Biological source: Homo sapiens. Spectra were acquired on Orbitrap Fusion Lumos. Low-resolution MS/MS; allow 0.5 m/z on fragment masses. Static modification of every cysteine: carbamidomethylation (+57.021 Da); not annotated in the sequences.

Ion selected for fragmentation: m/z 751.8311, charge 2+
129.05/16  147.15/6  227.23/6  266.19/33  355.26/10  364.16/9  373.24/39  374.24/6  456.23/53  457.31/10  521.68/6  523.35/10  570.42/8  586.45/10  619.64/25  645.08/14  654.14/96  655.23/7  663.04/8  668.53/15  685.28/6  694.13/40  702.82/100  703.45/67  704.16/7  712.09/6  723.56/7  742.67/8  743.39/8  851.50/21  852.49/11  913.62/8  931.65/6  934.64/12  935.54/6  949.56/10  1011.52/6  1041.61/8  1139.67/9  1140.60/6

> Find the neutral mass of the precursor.
Multiplying (m/z − 1.00728) by 2 gives a neutral mass of 1501.648 Da.

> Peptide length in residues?
Its length is 12 residues.

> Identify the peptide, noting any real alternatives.
S[+79.9663]PVKEEAKT[+79.9663]PEK - confident

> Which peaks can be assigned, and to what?
y1 (147.15) | y3 (373.24) | y8 (1011.52) | y9 (1139.67) | y9++ (570.42) | y11++ (668.53) | b3 (364.16) | b8 (949.56) | y1-H2O (129.05) | y3-H2O (355.26) | y4-H3PO4 (456.23) | y8-H3PO4 (913.62) | y9-H3PO4 (1041.61) | y9-H3PO4++ (521.68) | b3-H3PO4 (266.19) | b5-H3PO4 (523.35) | b7-H3PO4 (723.56) | b8-H3PO4 (851.50) | b8-H2O (931.65) | y11-H3PO4++ or y10++ (619.64) | prec-H3PO4++ (702.82) | prec-H2O++ (742.67) | y3 isotope (374.24) | y4-H3PO4 isotope (457.31) | b8-H3PO4 isotope (852.49)

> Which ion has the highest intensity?
Peak m/z 702.82 -> prec-H3PO4++: the whole peptide after loss of phosphoric acid.

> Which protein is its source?
Neurofilament heavy polypeptide (NEFH, P12036), residues 724 to 735.

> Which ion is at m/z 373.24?
What appears at m/z 373.24 is y3, namely the last 3 residues (PEK), charge 1+.